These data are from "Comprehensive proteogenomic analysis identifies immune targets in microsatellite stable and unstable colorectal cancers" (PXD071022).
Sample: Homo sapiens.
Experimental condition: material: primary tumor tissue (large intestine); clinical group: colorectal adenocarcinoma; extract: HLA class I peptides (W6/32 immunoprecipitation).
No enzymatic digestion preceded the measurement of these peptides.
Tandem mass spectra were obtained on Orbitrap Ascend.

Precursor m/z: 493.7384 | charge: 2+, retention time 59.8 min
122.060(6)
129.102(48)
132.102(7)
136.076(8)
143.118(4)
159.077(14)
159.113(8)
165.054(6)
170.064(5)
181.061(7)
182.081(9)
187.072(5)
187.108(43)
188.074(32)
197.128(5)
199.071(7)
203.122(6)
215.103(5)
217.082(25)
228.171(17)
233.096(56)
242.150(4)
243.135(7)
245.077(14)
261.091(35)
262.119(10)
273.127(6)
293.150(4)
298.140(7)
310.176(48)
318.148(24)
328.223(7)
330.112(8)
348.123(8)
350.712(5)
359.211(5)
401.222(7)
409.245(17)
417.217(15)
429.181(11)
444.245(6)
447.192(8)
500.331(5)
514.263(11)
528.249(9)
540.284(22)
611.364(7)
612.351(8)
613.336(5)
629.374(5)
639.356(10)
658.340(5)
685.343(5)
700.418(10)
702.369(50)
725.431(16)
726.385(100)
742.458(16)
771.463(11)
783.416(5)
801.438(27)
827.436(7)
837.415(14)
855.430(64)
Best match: MESVMVKY
Conf.: confident
Formula: C43H71N9O13S2
Precursor mass error: +1.0 ppm
Matched intensity: 57%
Bond coverage: 7 of 7
From protein: DNA-directed RNA polymerase II subunit RPB1 (POLR2A, P24928)
Species: Homo sapiens
Stretches of unproven order: none
Peaks accounted for: 726.385 y6, 855.430 y7, 233.096 a2, 310.176 y2, 187.108 internal-SV, 261.091 b2, 217.082 internal-ES, 318.148 internal-SVM, 540.284 y4, 409.245 y3, 228.171 internal-VK, 417.217 internal-SVMV, 837.415 y7-H2O, 429.181 b4-H2O, 639.356 y5, 182.081 y1, 159.113 internal-SV-CO, 447.192 b4, 330.112 b3-H2O, 136.076 Y immonium, 348.123 b3, 199.071 internal-ES-H2O, 359.211 internal-MVK, 293.150 y2-NH3